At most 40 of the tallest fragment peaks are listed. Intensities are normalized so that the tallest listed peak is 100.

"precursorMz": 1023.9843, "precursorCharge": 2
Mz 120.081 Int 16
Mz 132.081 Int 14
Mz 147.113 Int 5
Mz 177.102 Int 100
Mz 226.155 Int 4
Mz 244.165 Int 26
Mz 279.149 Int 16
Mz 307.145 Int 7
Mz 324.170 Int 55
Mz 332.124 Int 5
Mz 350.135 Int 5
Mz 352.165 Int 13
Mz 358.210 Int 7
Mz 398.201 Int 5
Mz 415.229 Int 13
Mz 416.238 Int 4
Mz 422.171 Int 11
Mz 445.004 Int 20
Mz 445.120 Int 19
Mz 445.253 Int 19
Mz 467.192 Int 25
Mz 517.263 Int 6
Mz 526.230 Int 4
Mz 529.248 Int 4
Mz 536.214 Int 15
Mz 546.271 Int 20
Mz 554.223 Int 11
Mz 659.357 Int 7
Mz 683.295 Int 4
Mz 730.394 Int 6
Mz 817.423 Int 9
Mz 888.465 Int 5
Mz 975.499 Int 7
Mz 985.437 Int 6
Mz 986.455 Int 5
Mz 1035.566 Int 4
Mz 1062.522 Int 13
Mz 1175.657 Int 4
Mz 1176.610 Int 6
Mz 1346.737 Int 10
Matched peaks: 147.113 (y1+); 244.165 (y2+); 358.210 (y3+); 415.229 (y4+); 546.271 (y5+); 659.357 (y6+); 730.394 (y7+); 817.423 (y8+); 888.465 (y9+); 975.499 (y10+); 1062.522 (y11+); 352.165 (b2+); 467.192 (b3+); 554.223 (b4+); 985.437 (b8+); 226.155 (y2-H2O+); 398.201 (y4-NH3+); 529.248 (y5-NH3+); 536.214 (b4-H2O+); 177.102 (a1+); 324.170 (a2+); 526.230 (a4+); 332.124 (int. FDS-H2O); 350.135 (int. FDS); 120.081 (imm. F)
ID: (cam)-FFDSFGNLSSASAIMGNPK (70%); or another sequence or form (30%)
Measured neutral mass: 2045.954 Da

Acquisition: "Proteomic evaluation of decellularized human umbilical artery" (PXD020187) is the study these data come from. The sample derives from Homo sapiens. Sample details: material: umbilical artery; treatment: native (not decellularized). Peptides were generated by digestion with trypsin. The peptide ions were fragmented by HCD; the mass spectrometer was LTQ.